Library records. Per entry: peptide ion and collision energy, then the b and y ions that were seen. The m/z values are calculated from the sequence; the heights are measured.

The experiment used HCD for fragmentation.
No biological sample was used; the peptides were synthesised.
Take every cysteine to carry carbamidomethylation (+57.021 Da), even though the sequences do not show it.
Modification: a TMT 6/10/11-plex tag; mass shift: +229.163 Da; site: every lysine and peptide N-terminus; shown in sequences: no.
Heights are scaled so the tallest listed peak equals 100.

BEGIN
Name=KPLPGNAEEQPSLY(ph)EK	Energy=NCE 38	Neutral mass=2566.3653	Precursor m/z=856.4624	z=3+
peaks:
    294.218 17 b1²⁺
    342.744 5 b2²⁺
    376.276 70 y1
    399.286 56 b3²⁺
    431.220 19 y4²⁺
    447.812 3 b4²⁺
    474.736 8 y5²⁺
    476.323 19 b5²⁺
    505.318 45 y2
    523.262 78 y6²⁺
    533.345 86 b6²⁺
    568.863 57 b7²⁺
    587.428 98 b1
    633.385 100 b8²⁺
    684.481 4 b2
    697.906 88 b9²⁺
    748.348 51 y3
    761.935 54 b10²⁺
    797.565 42 b3
    853.978 3 b12²⁺
    861.432 23 y4
    948.464 34 y5
    951.639 3 b5
    1045.517 77 y6
    1065.682 11 b6
    1136.719 5 b7
    1265.762 7 b8
    1394.804 13 b9
    1502.698 2 y10
    1522.863 10 b10
END

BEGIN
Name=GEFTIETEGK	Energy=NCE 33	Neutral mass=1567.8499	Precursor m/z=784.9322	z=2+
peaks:
    287.192 24 b1
    376.276 25 y1
    416.234 86 b2
    433.297 100 y2
    562.340 33 y3
    563.303 49 b3
    663.387 71 y4
    664.350 92 b4
    777.434 64 b5
    792.430 84 y5
    905.514 48 y6
    906.477 85 b6
    1006.562 52 y7
    1007.525 32 b7
    1136.567 50 b8
    1153.630 51 y8
    1193.589 21 b9
    1282.673 11 y9
END

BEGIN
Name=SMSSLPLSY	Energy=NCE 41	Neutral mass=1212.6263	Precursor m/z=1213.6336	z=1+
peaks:
    182.081 4 y1
    269.113 4 y2
    317.202 57 b1
    448.243 49 b2
    535.275 100 b3
    622.307 85 b4
    735.391 12 b5
    832.444 2 b6
END

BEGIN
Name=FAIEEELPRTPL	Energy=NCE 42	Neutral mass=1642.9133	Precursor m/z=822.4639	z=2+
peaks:
    132.102 1 y1
    229.155 61 y2
    330.202 18 y3
    377.239 95 b1
    448.276 100 b2
    486.303 4 y4
    561.360 51 b3
    583.356 47 y5
    657.866 22 b9²⁺
    690.402 52 b4
    696.440 36 y6
    708.390 4 b10²⁺
    756.917 3 b11²⁺
    819.445 58 b5
    825.483 20 y7
    948.488 88 b6
    954.525 21 y8
    1061.572 29 b7
    1083.568 18 y9
    1158.624 7 b8
    1196.652 13 y10
    1267.689 23 y11
    1415.773 6 b10
END

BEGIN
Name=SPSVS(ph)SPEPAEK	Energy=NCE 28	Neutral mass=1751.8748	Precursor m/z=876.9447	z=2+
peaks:
    317.202 100 b1
    376.276 64 y1
    501.287 24 b3
    505.318 19 y2
    600.355 29 b4
    673.408 94 y4
    718.847 10 y11²⁺
    899.504 55 y6
    986.536 49 y7
    1153.534 6 y8
    1436.687 9 y11
END

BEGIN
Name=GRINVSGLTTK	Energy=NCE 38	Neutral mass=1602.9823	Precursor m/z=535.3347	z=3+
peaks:
    222.150 14 b2²⁺
    289.689 3 y3²⁺
    335.714 16 b4²⁺
    376.276 49 y1
    385.248 8 b5²⁺
    428.764 17 b6²⁺
    457.274 30 b7²⁺
    477.323 73 y2
    513.817 24 b8²⁺
    564.340 19 b9²⁺
    578.371 100 y3
    614.864 10 b10²⁺
    670.420 5 b4
    691.455 13 y4
    748.477 35 y5
    769.488 5 b5
    835.509 30 y6
    856.520 3 b6
    913.542 11 b7
    934.577 5 y7
    1026.626 6 b8
    1048.620 2 y8
    1127.673 5 b9
    1228.721 3 b10
END

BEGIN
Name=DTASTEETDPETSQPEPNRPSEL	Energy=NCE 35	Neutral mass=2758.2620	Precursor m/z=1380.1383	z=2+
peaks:
    345.197 22 b1
    445.229 3 y4
    446.245 13 b2
    517.282 16 b3
    601.330 3 y5
    604.314 11 b4
    705.362 8 b5
    812.426 27 y7
    834.404 15 b6
    941.469 1 y8
    963.447 16 b7
    1038.521 21 y9
    1064.495 8 b8
    1158.027 7 b19²⁺
    1166.580 3 y10
    1179.521 100 b9
    1253.612 5 y11
    1314.591 6 b22²⁺
    1354.660 9 y12
    1405.617 4 b11
    1506.665 1 b12
    1580.755 63 y14
    1695.782 2 y15
    1721.755 3 b14
    1796.830 2 y16
    1925.872 2 y17
    1947.850 1 b16
END